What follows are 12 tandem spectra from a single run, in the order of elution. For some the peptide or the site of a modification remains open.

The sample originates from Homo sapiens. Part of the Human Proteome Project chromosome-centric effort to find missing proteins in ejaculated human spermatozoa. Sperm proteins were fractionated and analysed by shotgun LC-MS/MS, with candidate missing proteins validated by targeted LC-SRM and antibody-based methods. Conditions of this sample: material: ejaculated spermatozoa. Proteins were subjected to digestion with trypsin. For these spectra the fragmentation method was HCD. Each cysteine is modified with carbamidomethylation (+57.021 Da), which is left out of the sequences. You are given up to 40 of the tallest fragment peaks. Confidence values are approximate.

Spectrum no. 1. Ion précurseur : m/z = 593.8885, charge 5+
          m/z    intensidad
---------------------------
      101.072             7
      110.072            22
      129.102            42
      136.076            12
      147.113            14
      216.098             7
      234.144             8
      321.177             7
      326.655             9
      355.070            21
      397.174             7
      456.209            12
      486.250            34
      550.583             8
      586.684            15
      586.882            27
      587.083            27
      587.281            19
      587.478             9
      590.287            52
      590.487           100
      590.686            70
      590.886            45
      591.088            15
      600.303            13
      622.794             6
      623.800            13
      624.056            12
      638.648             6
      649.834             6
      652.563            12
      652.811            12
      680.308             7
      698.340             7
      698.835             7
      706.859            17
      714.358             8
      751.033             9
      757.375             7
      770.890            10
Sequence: ETKN[+0.9840]SHQNKGHYQNVVEVREEHSSK
Confidence: tentative
Not ruled out: ETKNSHQN[+0.9840]KGHYQNVVEVREEHSSK (doubtful); ETKNSHQ[+0.9840]NKGHYQNVVEVREEHSSK (doubtful)
Protein's organism: Homo sapiens
Measured neutral mass: 2964.406 Da
Assignments under the best match:
m/z 101.072: imm(Q)
m/z 110.072: imm(H)
m/z 129.102: y1-H2O
m/z 136.076: imm(Y)
m/z 147.113: y1
m/z 234.144: y2
m/z 321.177: y3
m/z 456.209: b4-H2O
m/z 486.250: y8^2
m/z 587.281: y5
m/z 590.287: precursor-H2O^5
m/z 590.487: precursor-NH3^5
m/z 590.686: precursor-NH3^5 M+1
m/z 590.886: precursor-NH3^5 M+2
m/z 591.088: precursor-NH3^5 M+3
m/z 600.303: y10^2
m/z 622.794: b11-H2O^2
m/z 649.834: y11^2
m/z 698.340: y12-NH3^2
m/z 706.859: y12^2
m/z 770.890: y13^2

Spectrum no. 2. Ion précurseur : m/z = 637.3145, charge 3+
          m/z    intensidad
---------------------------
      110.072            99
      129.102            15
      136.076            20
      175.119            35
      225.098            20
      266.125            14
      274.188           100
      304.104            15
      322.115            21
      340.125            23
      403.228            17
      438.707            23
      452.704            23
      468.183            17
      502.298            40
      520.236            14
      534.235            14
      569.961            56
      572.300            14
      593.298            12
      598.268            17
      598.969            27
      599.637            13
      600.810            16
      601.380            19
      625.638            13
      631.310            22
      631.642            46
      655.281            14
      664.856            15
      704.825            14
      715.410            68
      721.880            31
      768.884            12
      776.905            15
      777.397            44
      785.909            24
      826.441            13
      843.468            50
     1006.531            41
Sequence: N[+0.9840]SHQNKGHYQNVVEVR
Confidence: confident
Theoretical neutral mass: 1908.9191 Da
Precursor error: +1.4 ppm
Explained intensity: 88%
Protein's organism: Homo sapiens
Measured neutral mass: 1908.922 Da
Assignments:
m/z 110.072: imm(H)
m/z 136.076: imm(Y)
m/z 175.119: y1
m/z 225.098: int SH
m/z 266.125: int HQ
m/z 274.188: y2
m/z 322.115: b3-H2O
m/z 340.125: b3
m/z 403.228: y3
m/z 452.704: b8^2
m/z 468.183: b4
m/z 502.298: y4
m/z 534.235: b9^2
m/z 569.961: y14^3
m/z 572.300: y9^2
m/z 598.268: b10^2
m/z 598.969: y15^3
m/z 600.810: y10^2
m/z 631.310: precursor-H2O^3
m/z 631.642: precursor-NH3^3
m/z 655.281: b11^2
m/z 664.856: y11^2
m/z 704.825: b12^2
m/z 715.410: y6
m/z 721.880: y12^2
m/z 776.905: y13-H2O^2
m/z 777.397: y13-NH3^2
m/z 785.909: y13^2
m/z 826.441: y7-NH3
m/z 843.468: y7
m/z 1006.531: y8

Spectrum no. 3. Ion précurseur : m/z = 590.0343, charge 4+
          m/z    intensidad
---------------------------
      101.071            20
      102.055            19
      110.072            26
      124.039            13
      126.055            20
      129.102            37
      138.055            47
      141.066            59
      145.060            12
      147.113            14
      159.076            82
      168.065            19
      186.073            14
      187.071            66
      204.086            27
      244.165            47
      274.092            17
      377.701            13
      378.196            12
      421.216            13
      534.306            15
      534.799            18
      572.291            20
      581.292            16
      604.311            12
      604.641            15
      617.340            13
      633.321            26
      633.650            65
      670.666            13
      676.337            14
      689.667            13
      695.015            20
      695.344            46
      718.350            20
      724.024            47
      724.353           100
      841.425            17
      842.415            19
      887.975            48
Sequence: GESGQSTNREQDLLSHEQKGR isolated at M+1
Confidence: doubtful
Not ruled out: GESGQSTN[+0.9840]REQDLLSHEQKGR (doubtful); GESGQ[+0.9840]STNREQDLLSHEQKGR (doubtful); GESGQSTNREQ[+0.9840]DLLSHEQKGR (doubtful)
Protein's organism: Homo sapiens
Measured neutral mass: 2356.108 Da (M+1 peak)
Assignments under the best match:
m/z 101.071: imm(Q)
m/z 102.055: imm(E)
m/z 110.072: imm(H)
m/z 159.076: a2
m/z 187.071: b2
m/z 377.701: y6^2
m/z 421.216: y7^2
m/z 534.306: y9^2
m/z 604.311: y15^3
m/z 604.641: y15^3 M+1
m/z 617.340: y5
m/z 633.321: y16^3
m/z 633.650: y16^3 M+1
m/z 695.015: y18^3
m/z 695.344: y18^3 M+1
m/z 724.024: y19^3
m/z 724.353: y19^3 M+1
m/z 841.425: y7

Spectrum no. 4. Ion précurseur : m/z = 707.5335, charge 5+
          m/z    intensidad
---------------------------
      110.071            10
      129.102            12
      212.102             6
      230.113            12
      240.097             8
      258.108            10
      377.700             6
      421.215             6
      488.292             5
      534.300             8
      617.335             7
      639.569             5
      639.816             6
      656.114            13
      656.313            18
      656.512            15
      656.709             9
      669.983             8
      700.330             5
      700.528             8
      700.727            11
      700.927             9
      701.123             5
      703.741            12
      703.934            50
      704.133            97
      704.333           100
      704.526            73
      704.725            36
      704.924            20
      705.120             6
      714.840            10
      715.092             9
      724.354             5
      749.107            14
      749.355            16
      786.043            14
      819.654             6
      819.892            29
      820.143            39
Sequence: QEPWHGEN[+0.9840]AKGESGQSTNREQDLLSHEQKGR
Confidence: doubtful
Not ruled out: QEPWHGENAKGESGQSTN[+0.9840]REQDLLSHEQKGR (doubtful); QEPWHGENAKGESGQSTNREQ[+0.9840]DLLSHEQKGR (doubtful); QEPWHGENAKGESGQ[+0.9840]STNREQDLLSHEQKGR (doubtful)
Measured neutral mass: 3532.631 Da
Assignments under the best match:
m/z 110.071: imm(H)
m/z 230.113: a2
m/z 240.097: b2-H2O
m/z 258.108: b2
m/z 377.700: y6^2
m/z 421.215: y7^2
m/z 488.292: y4
m/z 534.300: y9^2
m/z 617.335: y5
m/z 656.114: y29^5
m/z 656.313: y29^5 M+1
m/z 656.512: y29^5 M+2
m/z 656.709: y29^5 M+3
m/z 703.934: precursor-H2O^5
m/z 704.133: precursor-H2O^5 M+1
m/z 704.333: precursor-H2O^5 M+2
m/z 786.043: y21^3

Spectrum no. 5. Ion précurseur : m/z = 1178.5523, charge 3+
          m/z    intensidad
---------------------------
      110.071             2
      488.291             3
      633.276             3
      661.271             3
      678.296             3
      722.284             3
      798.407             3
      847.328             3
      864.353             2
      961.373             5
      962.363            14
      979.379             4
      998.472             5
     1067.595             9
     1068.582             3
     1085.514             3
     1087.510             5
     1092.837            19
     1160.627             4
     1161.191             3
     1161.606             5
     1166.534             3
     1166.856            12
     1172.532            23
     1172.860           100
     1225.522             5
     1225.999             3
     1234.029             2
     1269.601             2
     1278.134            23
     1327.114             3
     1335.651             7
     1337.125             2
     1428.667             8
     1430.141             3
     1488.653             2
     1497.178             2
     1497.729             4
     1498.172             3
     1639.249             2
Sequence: QEPWHGEN[+0.9840]AKGESGQSTNREQDLLSHEQKGR
Confidence: fairly confident
Theoretical neutral mass: 3532.6316 Da
Precursor error: +1.0 ppm
Explained intensity: 80%
Protein's organism: Homo sapiens
Measured neutral mass: 3532.635 Da
Assignments:
m/z 110.071: imm(H)
m/z 488.291: y4
m/z 661.271: b5-NH3
m/z 678.296: b5
m/z 722.284: int PWHGEN[+0.9840]
m/z 798.407: y13^2
m/z 847.328: b7-NH3
m/z 864.353: b7
m/z 961.373: b8-H2O
m/z 962.363: b8-NH3
m/z 979.379: b8
m/z 1067.595: y9
m/z 1085.514: y19^2
m/z 1092.837: y29^3
m/z 1172.532: precursor-H2O^3
m/z 1172.860: precursor-NH3^3
m/z 1225.522: b22-NH3^2
m/z 1234.029: b22^2
m/z 1269.601: y23-NH3^2
m/z 1278.134: y23^2
m/z 1327.114: y24-NH3^2
m/z 1335.651: y24^2
m/z 1428.667: y26^2
m/z 1497.178: y27^2

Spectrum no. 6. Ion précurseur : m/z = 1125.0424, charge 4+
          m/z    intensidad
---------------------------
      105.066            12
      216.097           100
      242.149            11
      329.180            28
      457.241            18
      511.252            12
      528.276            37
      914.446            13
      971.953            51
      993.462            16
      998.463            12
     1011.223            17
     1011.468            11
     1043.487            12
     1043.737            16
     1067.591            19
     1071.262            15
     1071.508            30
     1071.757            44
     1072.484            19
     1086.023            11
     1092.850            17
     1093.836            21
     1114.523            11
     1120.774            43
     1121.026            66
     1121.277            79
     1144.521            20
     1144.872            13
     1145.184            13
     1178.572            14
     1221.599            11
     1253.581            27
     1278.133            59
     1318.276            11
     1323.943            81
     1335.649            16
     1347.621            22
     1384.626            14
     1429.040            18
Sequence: SQIQAPNPKQEPWHGEN[+0.9840]AKGESGQSTNREQDLLSHEQKGR
Confidence: leaning
Not ruled out: SQIQAPNPKQEPWHGENAKGESGQSTN[+0.9840]REQDLLSHEQKGR (doubtful); SQIQAPNPKQEPWHGENAKGESGQ[+0.9840]STNREQDLLSHEQKGR (doubtful)
Measured neutral mass: 4496.140 Da
Assignments under the best match:
m/z 216.097: b2
m/z 242.149: int QI
m/z 329.180: b3
m/z 457.241: b4
m/z 511.252: b5-NH3
m/z 528.276: b5
m/z 914.446: b16^2
m/z 971.953: b17^2
m/z 998.463: y27^3
m/z 1067.591: y9
m/z 1071.262: y38^4
m/z 1071.508: b19^2
m/z 1092.850: y29^3
m/z 1120.774: precursor-NH3^4
m/z 1121.026: precursor-NH3^4 M+1
m/z 1121.277: precursor-NH3^4 M+2
m/z 1178.572: y21^2
m/z 1221.599: b11
m/z 1253.581: y33^3
m/z 1278.133: y23^2
m/z 1323.943: y35^3
m/z 1335.649: y24^2
m/z 1347.621: y36^3

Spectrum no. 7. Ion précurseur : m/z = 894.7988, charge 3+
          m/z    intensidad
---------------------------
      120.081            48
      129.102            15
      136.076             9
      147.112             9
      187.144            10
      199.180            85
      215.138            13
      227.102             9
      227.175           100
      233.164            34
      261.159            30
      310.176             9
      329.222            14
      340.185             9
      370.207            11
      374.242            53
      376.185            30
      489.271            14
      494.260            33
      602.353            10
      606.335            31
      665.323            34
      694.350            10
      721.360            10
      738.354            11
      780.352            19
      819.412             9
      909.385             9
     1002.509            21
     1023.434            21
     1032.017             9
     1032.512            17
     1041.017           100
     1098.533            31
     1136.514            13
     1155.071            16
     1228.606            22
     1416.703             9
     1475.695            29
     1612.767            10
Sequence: ILFLDPSGKVHPEIINEN[+0.9840]GNPSYK
Confidence: confident
Theoretical neutral mass: 2681.3701 Da
Precursor error: +1.7 ppm
Explained intensity: 90%
Protein's organism: Homo sapiens
Measured neutral mass: 2681.375 Da
Assignments:
m/z 120.081: imm(F)
m/z 129.102: y1-H2O
m/z 136.076: imm(Y)
m/z 147.112: y1
m/z 199.180: a2
m/z 227.102: int PE
m/z 227.175: b2
m/z 233.164: int LF-CO
m/z 261.159: int LF
m/z 310.176: y2
m/z 340.185: int PEI
m/z 370.207: int PSGK
m/z 374.242: b3
m/z 376.185: int FLD
m/z 489.271: int LFLD
m/z 494.260: y4
m/z 602.353: b5
m/z 606.335: int PSGKVH
m/z 665.323: y6
m/z 738.354: y13^2
m/z 780.352: y7
m/z 909.385: y8
m/z 1023.434: y9
m/z 1032.017: y19-H2O^2
m/z 1032.512: y19-NH3^2
m/z 1041.017: y19^2
m/z 1098.533: y20^2
m/z 1136.514: y10
m/z 1155.071: y21^2
m/z 1228.606: y22^2
m/z 1475.695: y13
m/z 1612.767: y14

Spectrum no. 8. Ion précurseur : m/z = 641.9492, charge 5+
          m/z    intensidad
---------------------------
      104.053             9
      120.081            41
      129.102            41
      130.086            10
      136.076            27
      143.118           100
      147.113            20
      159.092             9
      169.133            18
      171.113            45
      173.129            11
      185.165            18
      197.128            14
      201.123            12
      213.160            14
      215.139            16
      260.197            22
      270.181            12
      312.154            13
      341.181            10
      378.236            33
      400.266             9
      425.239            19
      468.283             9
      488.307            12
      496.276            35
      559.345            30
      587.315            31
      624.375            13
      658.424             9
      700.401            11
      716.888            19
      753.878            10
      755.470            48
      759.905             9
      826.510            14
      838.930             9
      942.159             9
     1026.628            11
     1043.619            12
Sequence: AVVLMSHLGRPDGVPM[+15.9949]PDKYSLAPVAVELK
Confidence: fairly confident
Theoretical neutral mass: 3204.7039 Da
Precursor error: +1.8 ppm
Explained intensity: 73%
Protein's organism: Homo sapiens
Measured neutral mass: 3204.710 Da
Assignments:
m/z 104.053: imm(M)
m/z 129.102: y1-H2O
m/z 130.086: y1-NH3
m/z 136.076: imm(Y)
m/z 143.118: a2
m/z 147.113: y1
m/z 169.133: int VP-CO
m/z 171.113: b2
m/z 173.129: int SL-CO
m/z 185.165: int VL-CO
m/z 197.128: int VP
m/z 201.123: int SL
m/z 213.160: int VL
m/z 260.197: y2
m/z 270.181: b3
m/z 341.181: int PDK
m/z 378.236: y7^2
m/z 488.307: y4
m/z 496.276: int PVAVE
m/z 559.345: y5
m/z 716.888: b14^2
m/z 755.470: y7
m/z 826.510: y8
m/z 838.930: b16^2
m/z 1026.628: y10

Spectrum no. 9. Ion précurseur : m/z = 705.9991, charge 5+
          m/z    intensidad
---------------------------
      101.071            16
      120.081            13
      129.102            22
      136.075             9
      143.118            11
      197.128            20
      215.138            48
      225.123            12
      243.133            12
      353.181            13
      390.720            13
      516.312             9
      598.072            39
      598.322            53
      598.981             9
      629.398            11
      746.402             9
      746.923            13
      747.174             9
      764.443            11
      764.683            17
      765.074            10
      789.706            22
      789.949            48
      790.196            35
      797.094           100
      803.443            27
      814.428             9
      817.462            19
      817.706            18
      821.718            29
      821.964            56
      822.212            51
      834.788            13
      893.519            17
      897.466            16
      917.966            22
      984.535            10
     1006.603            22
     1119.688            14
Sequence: EIQTAVRLLLPGELAKHAVSEGTKAVTKYTSSK
Confidence: tentative
Measured neutral mass: 3524.959 Da
Assignments:
m/z 101.071: imm(Q)
m/z 129.102: y1-H2O
m/z 136.075: imm(Y)
m/z 215.138: a2
m/z 225.123: b2-H2O
m/z 243.133: b2
m/z 353.181: b3-H2O
m/z 390.720: b7-H2O^2
m/z 797.094: y23^3
m/z 814.428: y7
m/z 834.788: y24^3
m/z 893.519: b8-H2O
m/z 897.466: y17^2
m/z 984.535: y9
m/z 1006.603: b9-H2O
m/z 1119.688: b10-H2O

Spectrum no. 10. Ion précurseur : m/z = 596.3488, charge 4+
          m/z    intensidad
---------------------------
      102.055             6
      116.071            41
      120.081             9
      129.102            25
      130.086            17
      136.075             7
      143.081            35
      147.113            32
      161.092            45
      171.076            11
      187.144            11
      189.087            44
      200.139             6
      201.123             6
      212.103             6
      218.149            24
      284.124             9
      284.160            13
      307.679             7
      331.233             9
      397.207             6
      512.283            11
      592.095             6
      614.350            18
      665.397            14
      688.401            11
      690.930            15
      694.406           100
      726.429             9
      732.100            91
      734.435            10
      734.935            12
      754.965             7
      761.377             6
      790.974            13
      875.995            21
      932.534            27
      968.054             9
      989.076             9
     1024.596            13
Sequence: STISSREIQTAVRLLLPGELAK
Confidence: leaning
Not ruled out: STITSREVQTAVRLLLPGELAK (doubtful)
Measured neutral mass: 2381.366 Da
Assignments under the best match:
m/z 102.055: imm(E)
m/z 129.102: y1-H2O
m/z 130.086: y1-NH3
m/z 147.113: y1
m/z 161.092: a2
m/z 171.076: b2-H2O
m/z 189.087: b2
m/z 200.139: y2-H2O
m/z 201.123: y2-NH3
m/z 218.149: y2
m/z 284.124: int PGE
m/z 284.160: b3-H2O
m/z 307.679: y6^2
m/z 331.233: y3
m/z 397.207: int LPGE
m/z 592.095: precursor-NH3^4
m/z 614.350: y6
m/z 665.397: y18^3
m/z 690.930: y13^2
m/z 694.406: y19^3
m/z 732.100: y20^3
m/z 754.965: y14^2
m/z 761.377: b7
m/z 989.076: y18-NH3^2

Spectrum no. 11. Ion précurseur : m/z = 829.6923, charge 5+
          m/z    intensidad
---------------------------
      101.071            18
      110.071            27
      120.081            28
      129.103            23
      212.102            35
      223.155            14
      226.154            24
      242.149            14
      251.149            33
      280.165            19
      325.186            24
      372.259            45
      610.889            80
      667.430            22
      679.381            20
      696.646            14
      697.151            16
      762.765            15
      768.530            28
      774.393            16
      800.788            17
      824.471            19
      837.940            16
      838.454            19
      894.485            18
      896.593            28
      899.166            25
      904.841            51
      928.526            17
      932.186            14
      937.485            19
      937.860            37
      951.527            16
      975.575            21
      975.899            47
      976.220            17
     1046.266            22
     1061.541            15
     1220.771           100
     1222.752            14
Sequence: HLQLAIRNDEELNKLLGKVTIAQGGVLPNIQAVLLPKK
Confidence: fairly confident
Theoretical neutral mass: 4143.4260 Da
Precursor error: -0.2 ppm
Explained intensity: 62%
Measured neutral mass: 4143.425 Da
Assignments:
m/z 101.071: imm(Q)
m/z 110.071: imm(H)
m/z 129.103: y1-H2O
m/z 212.102: int PN
m/z 223.155: a2
m/z 226.154: int PK
m/z 242.149: int LQ
m/z 251.149: b2
m/z 325.186: int LPN
m/z 372.259: y3
m/z 610.889: y11^2
m/z 667.430: y12^2
m/z 762.765: b20^3
m/z 768.530: y7
m/z 837.940: b14^2
m/z 894.485: b15^2
m/z 896.593: y8
m/z 904.841: b25^3
m/z 937.860: b26^3
m/z 1220.771: y11

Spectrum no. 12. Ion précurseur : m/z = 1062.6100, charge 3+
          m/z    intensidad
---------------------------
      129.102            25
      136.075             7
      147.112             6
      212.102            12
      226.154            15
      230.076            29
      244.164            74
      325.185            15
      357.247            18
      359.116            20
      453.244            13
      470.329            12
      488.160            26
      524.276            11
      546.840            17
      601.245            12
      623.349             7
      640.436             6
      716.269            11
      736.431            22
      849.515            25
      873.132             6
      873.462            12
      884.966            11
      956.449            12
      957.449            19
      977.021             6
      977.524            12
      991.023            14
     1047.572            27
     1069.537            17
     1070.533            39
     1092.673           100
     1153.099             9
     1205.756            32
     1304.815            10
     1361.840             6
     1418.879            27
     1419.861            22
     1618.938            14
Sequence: NDEELN[+0.9840]KLLGKVTIAQGGVLPNIQAVLLPK
Confidence: fairly confident
Theoretical neutral mass: 3184.8071 Da
Precursor error: +0.3 ppm
Explained intensity: 77%
Measured neutral mass: 3184.808 Da
Assignments:
m/z 129.102: y1-H2O
m/z 147.112: y1
m/z 212.102: int PN
m/z 226.154: y2-H2O
m/z 230.076: b2
m/z 244.164: y2
m/z 325.185: int LPN
m/z 357.247: y3
m/z 359.116: b3
m/z 453.244: int PNIQ
m/z 470.329: y4
m/z 488.160: b4
m/z 524.276: int PNIQA
m/z 546.840: y10^2
m/z 601.245: b5
m/z 623.349: int PNIQAV
m/z 640.436: y6
m/z 716.269: b6
m/z 957.449: b8
m/z 991.023: b19^2
m/z 1047.572: b20^2
m/z 1070.533: b9
m/z 1092.673: y10
m/z 1205.756: y11
m/z 1304.815: y12
m/z 1361.840: y13
m/z 1418.879: y14